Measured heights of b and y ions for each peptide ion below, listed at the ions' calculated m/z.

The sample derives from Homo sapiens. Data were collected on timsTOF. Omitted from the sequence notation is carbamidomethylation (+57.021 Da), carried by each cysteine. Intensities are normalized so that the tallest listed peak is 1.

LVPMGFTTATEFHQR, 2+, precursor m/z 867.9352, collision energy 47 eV
mz[440.236]=0.18 [y_3], mz[587.305]=0.64 [y_4],
mz[716.347]=0.47 [y_5], mz[817.395]=0.60 [y_6],
mz[888.432]=0.52 [y_7], mz[989.480]=1.00 [y_8],
mz[1090.528]=0.44 [y_9], mz[1294.617]=0.17 [y_11],
mz[1295.634]=0.17 [b_12], mz[1425.658]=0.16 [y_12],
mz[1522.711]=0.42 [y_13]

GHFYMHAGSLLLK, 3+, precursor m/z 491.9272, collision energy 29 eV
mz[195.088]=0.77 [b_2], mz[260.197]=0.40 [y_2],
mz[342.156]=0.41 [b_3], mz[419.761]=0.95 [y_8++],
mz[422.682]=0.37 [b_7++], mz[485.281]=0.68 [y_9++],
mz[486.365]=0.37 [y_4], mz[494.708]=1.00 [b_9++],
mz[505.219]=0.77 [b_4], mz[551.250]=0.89 [b_10++],
mz[607.792]=0.42 [b_11++], mz[636.260]=0.72 [b_5],
mz[640.347]=0.77 [y_11++], mz[701.456]=0.40 [y_7],
mz[773.319]=0.66 [b_6], mz[838.515]=0.41 [y_8],
mz[988.409]=0.69 [b_9], mz[1101.493]=0.08 [b_10]

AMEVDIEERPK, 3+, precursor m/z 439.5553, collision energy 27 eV
mz[400.267]=0.52 [y_3], mz[431.196]=0.59 [b_4],
mz[493.269]=0.51 [y_8++], mz[529.309]=0.25 [y_4],
mz[557.791]=1.00 [y_9++], mz[623.311]=0.59 [y_10++],
mz[658.352]=1.00 [y_5], mz[771.436]=0.80 [y_6],
mz[886.463]=0.71 [y_7], mz[985.531]=0.42 [y_8]

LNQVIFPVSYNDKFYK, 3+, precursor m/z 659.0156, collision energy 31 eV
mz[356.193]=0.29 [b_3], mz[455.261]=0.34 [b_4],
mz[532.756]=0.62 [y_8++], mz[585.340]=0.60 [y_4],
mz[630.817]=0.71 [y_10++], mz[700.366]=0.24 [y_5],
mz[704.351]=0.50 [y_11++], mz[715.414]=0.35 [b_6],
mz[760.893]=1.00 [y_12++], mz[810.427]=0.49 [y_13++],
mz[812.466]=0.65 [b_7], mz[814.409]=0.46 [y_6],
mz[931.478]=0.33 [y_15++], mz[977.473]=0.19 [y_7],
mz[1064.505]=0.47 [y_8], mz[1163.573]=0.13 [y_9],
mz[1260.626]=0.51 [y_10]

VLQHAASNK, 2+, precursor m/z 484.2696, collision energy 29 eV
mz[341.218]=0.33 [b_3], mz[478.277]=1.00 [b_4],
mz[490.262]=0.72 [y_5], mz[549.314]=0.55 [b_5],
mz[627.321]=0.58 [y_6], mz[755.379]=0.48 [y_7],
mz[868.464]=0.52 [y_8]

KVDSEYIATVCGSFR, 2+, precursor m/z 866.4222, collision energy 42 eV
mz[343.198]=0.89 [b_3], mz[626.271]=0.90 [y_5],
mz[722.336]=0.87 [b_6], mz[725.340]=0.67 [y_6],
mz[826.388]=1.00 [y_7], mz[835.420]=0.40 [b_7],
mz[897.425]=0.63 [y_8], mz[906.457]=0.43 [b_8],
mz[1010.509]=0.34 [y_9], mz[1173.572]=0.90 [y_10],
mz[1323.625]=0.31 [b_12], mz[1389.647]=0.49 [y_12]